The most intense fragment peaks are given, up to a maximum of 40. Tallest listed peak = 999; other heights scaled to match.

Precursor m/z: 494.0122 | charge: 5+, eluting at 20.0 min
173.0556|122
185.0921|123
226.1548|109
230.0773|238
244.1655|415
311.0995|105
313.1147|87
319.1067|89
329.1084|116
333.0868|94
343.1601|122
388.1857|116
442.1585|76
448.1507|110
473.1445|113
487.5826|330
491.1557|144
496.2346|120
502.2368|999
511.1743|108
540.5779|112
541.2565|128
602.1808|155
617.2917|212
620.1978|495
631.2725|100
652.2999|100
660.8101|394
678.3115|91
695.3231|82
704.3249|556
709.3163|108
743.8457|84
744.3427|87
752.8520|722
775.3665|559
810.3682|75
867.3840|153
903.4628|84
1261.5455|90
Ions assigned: 244.1655 y2 +PK, 541.2565 y4 +C(+57.02)H, 678.3115 y5 +H, 775.3665 y6 +P, 388.1857 y6^2, 903.4628 y7 +K, 617.2917 y10^2 +NSE, 660.8101 y11^2 +S, 704.3249 y12^2 +S, 752.8520 y13^2 +P, 502.2368 y13^3, 810.3682 y14^2 +D, 540.5779 y14^3, 867.3840 y16^2 +GG, 173.0556 b2 +GD, 333.0868 b3 +C(+57.02), 491.1557 b5 +SA, 620.1978 b6 +E, 226.1548 y2-18, 652.2999 y11-17^2, 695.3231 y12-18^2, 743.8457 y13-18^2, 744.3427 y13-17^2, 473.1445 b5-18, 602.1808 b6-18, 185.0921 int PS, 230.0773 int GGD, 319.1067 int C(+57.02)SA, 343.1601 int LGGD, 448.1507 int C(+57.02)SAE
Matches:
  GDC(+57.02)SAELGGDPSSNSEKPHC(+57.02)HPK: strong
PTMs: carbamidomethylation on C3 and carbamidomethylation on C20
Molecular formula: C98H152N32O39S2
Precursor error: -3.6 ppm
Matched intensity: 85%
Bonds covered: 15 of 22
Precursor neutral mass: 2465.025 Da

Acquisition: Sampled organism(s): Homo sapiens. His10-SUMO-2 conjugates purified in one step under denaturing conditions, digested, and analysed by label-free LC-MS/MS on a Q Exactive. Experimental condition: strain: U2OS; treatment: hydroxyurea; time: 24 h; extract: His10-SUMO-2 conjugate purification (denaturing). Enzyme: trypsin. Fragmentation = HCD.